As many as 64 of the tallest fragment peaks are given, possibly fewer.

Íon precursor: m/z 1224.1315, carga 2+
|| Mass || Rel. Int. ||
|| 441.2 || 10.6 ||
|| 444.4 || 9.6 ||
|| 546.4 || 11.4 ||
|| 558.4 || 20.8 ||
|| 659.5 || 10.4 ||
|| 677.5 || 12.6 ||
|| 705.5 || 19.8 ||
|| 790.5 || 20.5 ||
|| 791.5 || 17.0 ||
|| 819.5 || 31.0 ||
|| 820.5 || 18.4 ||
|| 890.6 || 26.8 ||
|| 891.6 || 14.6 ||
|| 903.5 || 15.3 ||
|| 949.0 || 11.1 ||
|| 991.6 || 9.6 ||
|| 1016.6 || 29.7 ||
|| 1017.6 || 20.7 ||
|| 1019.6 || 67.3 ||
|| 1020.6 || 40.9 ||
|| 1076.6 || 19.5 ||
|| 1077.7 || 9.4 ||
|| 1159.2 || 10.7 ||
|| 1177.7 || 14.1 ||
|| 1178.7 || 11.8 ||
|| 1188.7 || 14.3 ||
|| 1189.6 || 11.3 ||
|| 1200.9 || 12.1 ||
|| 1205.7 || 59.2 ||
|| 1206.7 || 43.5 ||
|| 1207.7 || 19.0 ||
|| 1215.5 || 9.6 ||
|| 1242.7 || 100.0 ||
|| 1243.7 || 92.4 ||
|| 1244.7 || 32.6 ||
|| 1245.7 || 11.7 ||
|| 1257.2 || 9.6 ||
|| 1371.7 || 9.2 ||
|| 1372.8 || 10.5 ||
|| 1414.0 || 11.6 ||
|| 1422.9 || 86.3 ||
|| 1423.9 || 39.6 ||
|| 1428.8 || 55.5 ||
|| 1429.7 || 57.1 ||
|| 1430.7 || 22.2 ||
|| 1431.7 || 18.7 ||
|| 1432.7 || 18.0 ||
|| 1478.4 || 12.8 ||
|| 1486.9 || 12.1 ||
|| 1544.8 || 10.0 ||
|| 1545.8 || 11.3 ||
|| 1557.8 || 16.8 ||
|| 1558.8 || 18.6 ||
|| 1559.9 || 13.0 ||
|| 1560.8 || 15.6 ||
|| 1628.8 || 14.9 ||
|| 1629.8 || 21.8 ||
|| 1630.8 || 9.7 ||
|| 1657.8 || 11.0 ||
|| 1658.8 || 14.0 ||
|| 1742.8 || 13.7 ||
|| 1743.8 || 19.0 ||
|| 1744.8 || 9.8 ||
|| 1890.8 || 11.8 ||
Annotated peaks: 444.4 is b2, 546.4 is y4, 558.4 is b3, 659.5 is y5, 677.5 is a4, 705.5 is b4, 790.5 is y6, 819.5 is b5, 820.5 is b5 13C, 890.6 is b6, 891.6 is b6 13C, 903.5 is y7, 991.6 is a7, 1016.6 is y8, 1017.6 is y8 13C, 1019.6 is b7, 1020.6 is b7 13C, 1076.6 is b8, 1077.7 is b8 13C, 1177.7 is a9, 1188.7 is b9-17, 1189.6 is b9-17 13C, 1205.7 is b9, 1206.7 is b9 13C, 1215.5 is parent-18(2+), 1242.7 is y10, 1243.7 is y10 13C, 1371.7 is y11, 1428.8 is y12, 1429.7 is y12 13C, 1544.8 is b12, 1545.8 is b12 13C, 1557.8 is y13, 1558.8 is y13 13C, 1628.8 is y14, 1657.8 is b13, 1658.8 is b13 13C, 1742.8 is y15
Sequence: [TMT6plex]-TLNFNAEGEPELLMLANWR
Confidence: very high
Mass error: -1.4 ppm; Share of listed intensity explained: 67%; Cleavages seen: 13 of 18; Protein: Carbonic anhydrase 2 (CA2, P00921); Measured neutral mass: 2446.248 Da; Stretches of unproven order: T1-L2, P10-E11, A16-R19

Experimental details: The study covers Homo sapiens and Bos taurus. Conditions of this sample: material: eye lens; extract: tryptic peptides, high-pH reversed-phase fraction; fraction: 4. Proteins were subjected to digestion with trypsin. Instrument: Orbitrap Fusion Lumos (fragmentation by CID). Fragment tolerance: 0.5 m/z.